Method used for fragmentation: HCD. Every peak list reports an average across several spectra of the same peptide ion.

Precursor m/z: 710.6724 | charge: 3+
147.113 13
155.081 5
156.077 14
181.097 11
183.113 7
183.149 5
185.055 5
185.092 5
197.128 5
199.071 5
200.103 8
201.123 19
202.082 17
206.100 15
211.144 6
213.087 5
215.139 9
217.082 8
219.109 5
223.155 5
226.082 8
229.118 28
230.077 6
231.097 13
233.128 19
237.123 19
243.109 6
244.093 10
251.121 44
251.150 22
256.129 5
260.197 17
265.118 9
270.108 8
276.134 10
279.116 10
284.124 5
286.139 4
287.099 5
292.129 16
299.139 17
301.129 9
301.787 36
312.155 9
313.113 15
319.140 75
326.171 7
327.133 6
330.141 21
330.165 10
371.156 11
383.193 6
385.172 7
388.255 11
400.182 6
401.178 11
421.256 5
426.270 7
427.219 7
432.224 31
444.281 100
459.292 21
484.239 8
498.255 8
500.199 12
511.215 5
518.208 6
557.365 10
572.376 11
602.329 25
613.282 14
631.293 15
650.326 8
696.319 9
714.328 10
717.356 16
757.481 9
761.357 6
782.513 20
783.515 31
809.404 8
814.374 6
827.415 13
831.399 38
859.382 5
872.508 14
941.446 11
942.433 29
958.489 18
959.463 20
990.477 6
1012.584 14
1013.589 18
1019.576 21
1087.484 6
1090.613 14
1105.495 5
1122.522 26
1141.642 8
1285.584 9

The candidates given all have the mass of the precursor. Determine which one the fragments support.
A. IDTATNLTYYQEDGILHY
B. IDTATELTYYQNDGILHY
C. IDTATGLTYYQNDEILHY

B: IDTATELTYYQNDGILHY. b and y ions that find a matching peak: 6 for A, 11 for B and 4 for C.

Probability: 0.99
What each peak is:
m/z 201.123: a2
m/z 229.118: b2
m/z 286.139: internal-DGI
m/z 287.099: internal-NDG
m/z 301.129: y2-H2O
m/z 312.155: b3-H2O
m/z 319.140: y2
m/z 330.165: b3
m/z 383.193: b4-H2O
m/z 400.182: internal-NDGI
m/z 421.256: internal-GILH
m/z 432.224: y3
m/z 484.239: b5-H2O
m/z 602.329: y5
m/z 613.282: b6-H2O
m/z 631.293: b6
m/z 717.356: y6
m/z 814.374: y7-NH3
m/z 827.415: b8-H2O
m/z 831.399: y7
m/z 941.446: y8-H2O
m/z 942.433: y8-NH3
m/z 959.463: y8
m/z 990.477: b9-H2O
m/z 1105.495: y9-NH3
m/z 1122.522: y9
m/z 1285.584: y10